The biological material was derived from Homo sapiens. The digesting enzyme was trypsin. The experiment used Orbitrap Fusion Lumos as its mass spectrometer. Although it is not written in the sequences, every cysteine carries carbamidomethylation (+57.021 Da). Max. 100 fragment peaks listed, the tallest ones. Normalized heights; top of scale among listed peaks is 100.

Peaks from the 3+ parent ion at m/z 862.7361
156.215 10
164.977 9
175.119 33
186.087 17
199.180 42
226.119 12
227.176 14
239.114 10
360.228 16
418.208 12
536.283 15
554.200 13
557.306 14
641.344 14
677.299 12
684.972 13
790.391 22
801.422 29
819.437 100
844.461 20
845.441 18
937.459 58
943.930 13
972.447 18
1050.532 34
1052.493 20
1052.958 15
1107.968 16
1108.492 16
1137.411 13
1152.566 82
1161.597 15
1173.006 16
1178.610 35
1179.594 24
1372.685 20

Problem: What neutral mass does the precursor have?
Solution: Neutral mass = 3 × (m/z − 1.00728) = 2585.186 Da.

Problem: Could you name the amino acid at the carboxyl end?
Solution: Arginine [R].

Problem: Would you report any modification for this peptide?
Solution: No, none.

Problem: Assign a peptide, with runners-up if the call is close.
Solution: LLQQCGPQCEGHQLFLCNVER
Confidence: 99%

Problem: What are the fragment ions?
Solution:
y1	175.12
a2	199.18
b2	227.18
y5	677.30
y6	790.39
y7	937.46
y15^2	943.93
y16^2	972.45
y8	1050.53
y18-17^2	1107.97
y9	1178.61
y11	1372.69

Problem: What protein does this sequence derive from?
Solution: GPI-N-acetylgalactosamine transferase PGAP4 (PGAP4, Q9BRR3), residues 128 to 148.

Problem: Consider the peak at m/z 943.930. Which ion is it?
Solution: m/z 943.930 is labelled y15^2, which refers to the last 15 residues (PQCEGHQLFLCNVER), charge 2+.